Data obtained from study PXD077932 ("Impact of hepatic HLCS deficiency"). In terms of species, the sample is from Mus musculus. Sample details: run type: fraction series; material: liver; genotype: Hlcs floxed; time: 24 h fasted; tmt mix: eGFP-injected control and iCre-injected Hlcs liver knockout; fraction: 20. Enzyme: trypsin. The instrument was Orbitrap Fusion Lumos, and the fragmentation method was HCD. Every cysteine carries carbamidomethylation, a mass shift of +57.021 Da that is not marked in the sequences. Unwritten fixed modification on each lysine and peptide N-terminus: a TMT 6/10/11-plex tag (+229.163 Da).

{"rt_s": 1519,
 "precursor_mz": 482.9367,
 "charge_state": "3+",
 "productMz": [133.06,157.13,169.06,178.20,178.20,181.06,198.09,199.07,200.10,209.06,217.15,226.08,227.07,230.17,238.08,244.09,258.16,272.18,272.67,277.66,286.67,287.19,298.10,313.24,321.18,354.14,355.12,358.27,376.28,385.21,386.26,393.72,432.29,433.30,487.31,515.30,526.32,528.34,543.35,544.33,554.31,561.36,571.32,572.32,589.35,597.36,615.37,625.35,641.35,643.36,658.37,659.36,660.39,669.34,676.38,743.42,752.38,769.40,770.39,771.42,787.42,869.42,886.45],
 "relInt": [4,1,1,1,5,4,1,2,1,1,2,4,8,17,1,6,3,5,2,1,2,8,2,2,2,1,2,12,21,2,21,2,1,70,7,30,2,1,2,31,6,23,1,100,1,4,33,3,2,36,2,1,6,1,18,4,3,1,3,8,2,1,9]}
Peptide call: GVEGAQN[Deamidated]QGK (prob. 0.99)
Mods: deamidation on N7
Elemental formula: C55[13C]8H105N15[15N]2O21
Intensity explained: 85%
Backbone bonds with an ion: 9 of 9
Protein: Ribosome-binding protein 1 (Rrbp1, Q99PL5)
Neutral mass: 1445.788 Da
Order not shown by the fragments: none
Identified fragments:
- y1, 376.28
- y2, 433.30
- y2++, 217.15
- y3, 561.36
- y4, 676.38
- b1, 287.19
- b2, 386.26
- b3, 515.30
- b4, 572.32
- b5, 643.36
- b6, 771.42
- b7, 886.45
- y3-H2O, 543.35
- y3-NH3, 544.33
- y3-NH3++, 272.67
- y4-H2O, 658.37
- y4-NH3, 659.36
- y5-NH3, 787.42
- b4-H2O, 554.31
- b5-H2O, 625.35
- b7-NH3, 869.42
- a2, 358.27
- a3, 487.31
- a5, 615.37
- a6, 743.42
- internal-AQ, 200.10
- internal-QN[Deamidated], 244.09
- cleaved tag, 230.17